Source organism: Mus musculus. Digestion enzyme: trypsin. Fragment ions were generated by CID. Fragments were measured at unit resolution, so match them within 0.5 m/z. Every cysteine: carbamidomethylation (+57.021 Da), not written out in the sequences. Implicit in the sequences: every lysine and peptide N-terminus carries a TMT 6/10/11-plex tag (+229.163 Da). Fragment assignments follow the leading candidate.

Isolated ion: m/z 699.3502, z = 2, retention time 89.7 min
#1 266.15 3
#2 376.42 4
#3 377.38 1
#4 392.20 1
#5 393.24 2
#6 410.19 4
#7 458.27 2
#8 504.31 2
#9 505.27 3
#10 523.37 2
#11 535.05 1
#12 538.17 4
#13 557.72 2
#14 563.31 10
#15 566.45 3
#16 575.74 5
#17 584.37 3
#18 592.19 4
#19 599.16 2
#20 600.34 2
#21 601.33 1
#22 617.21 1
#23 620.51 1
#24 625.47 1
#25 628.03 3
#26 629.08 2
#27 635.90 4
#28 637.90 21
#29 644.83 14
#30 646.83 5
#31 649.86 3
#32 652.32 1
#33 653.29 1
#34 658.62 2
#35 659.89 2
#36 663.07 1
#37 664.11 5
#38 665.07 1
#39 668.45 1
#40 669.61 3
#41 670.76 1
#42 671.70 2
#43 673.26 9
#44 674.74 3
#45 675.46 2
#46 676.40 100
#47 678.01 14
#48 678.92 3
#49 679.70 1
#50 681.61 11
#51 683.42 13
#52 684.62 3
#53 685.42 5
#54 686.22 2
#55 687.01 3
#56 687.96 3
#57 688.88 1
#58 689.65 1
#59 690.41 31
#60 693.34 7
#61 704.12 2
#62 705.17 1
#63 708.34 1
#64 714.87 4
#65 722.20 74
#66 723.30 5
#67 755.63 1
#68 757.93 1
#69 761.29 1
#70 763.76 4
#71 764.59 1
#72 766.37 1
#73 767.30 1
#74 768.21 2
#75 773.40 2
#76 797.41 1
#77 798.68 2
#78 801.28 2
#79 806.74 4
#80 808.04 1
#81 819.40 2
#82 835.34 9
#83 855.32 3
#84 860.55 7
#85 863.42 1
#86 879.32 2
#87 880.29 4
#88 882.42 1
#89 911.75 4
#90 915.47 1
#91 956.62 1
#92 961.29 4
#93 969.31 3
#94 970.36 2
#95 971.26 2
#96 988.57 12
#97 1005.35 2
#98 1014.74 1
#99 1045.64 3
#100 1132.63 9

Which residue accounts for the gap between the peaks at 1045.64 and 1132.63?
The observed gap, 86.99, agrees with the residue mass of serine (S), 87.03.

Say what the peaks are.
266.15 y2 +CS; 410.19 y4 +GS; 538.17 y5 +Q; 722.20 y7 +PS; 835.34 y8 +L; 563.31 b3 +YGL; 676.40 b4 +L; 860.55 b6 +PS; 988.57 b7 +Q; 1045.64 b8 +G; 1132.63 b9 +S; 690.41 prec-H2O^2; 723.30 y7 13C

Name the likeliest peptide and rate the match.
YGLLPSQGSCS
ID confidence: 99%

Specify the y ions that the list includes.
y2, y4, y5, y7 and y8.

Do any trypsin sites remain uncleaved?
No.

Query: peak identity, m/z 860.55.
The ion b6 gives the peak at m/z 860.55; it corresponds to the first 6 residues (YGLLPS), charge 1+.

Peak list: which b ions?
b3, b4, b6, b7, b8 and b9.